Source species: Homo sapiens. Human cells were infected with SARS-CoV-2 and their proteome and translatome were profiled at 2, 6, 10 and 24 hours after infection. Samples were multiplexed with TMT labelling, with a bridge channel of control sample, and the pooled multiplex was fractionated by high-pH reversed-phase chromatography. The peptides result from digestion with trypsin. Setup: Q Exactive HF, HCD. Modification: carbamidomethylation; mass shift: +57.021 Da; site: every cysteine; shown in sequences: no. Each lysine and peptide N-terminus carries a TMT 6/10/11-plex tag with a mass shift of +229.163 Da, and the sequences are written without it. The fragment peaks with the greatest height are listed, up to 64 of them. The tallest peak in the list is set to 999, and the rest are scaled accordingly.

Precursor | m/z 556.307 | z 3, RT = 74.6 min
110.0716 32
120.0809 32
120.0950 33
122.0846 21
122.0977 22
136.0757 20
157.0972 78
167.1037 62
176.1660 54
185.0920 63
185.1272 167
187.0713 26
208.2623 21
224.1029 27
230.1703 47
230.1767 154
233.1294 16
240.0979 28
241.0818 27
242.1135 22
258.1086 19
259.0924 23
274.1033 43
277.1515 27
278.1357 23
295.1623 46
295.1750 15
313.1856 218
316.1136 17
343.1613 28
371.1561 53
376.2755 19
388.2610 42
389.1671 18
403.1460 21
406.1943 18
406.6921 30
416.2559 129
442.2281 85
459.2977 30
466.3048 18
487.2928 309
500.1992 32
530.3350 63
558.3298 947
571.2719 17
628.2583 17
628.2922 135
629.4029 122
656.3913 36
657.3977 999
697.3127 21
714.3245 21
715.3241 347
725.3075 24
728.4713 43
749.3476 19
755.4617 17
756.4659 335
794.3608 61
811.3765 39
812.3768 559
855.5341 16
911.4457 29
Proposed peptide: WAAVVVPPGEEQR
Assignment confidence: about even, 60%
Next best: none
Assigned peaks: 187.0713: int GE | 230.1703: intact tag | 240.0979: int EQ-H2O | 241.0818: int EE-H2O | 258.1086: int EQ | 259.0924: int EE | 316.1136: int GEE | 388.2610: a1 | 406.6921: y7^2 | 416.2559: b1 | 459.2977: a2 | 487.2928: b2 | 530.3350: a3 | 558.3298: b3 | 629.4029: a4 | 657.3977: b4 | 697.3127: y6-H2O | 715.3241: y6 | 728.4713: a5 | 756.4659: b5 | 812.3768: y7 | 855.5341: b6 | 911.4457: y8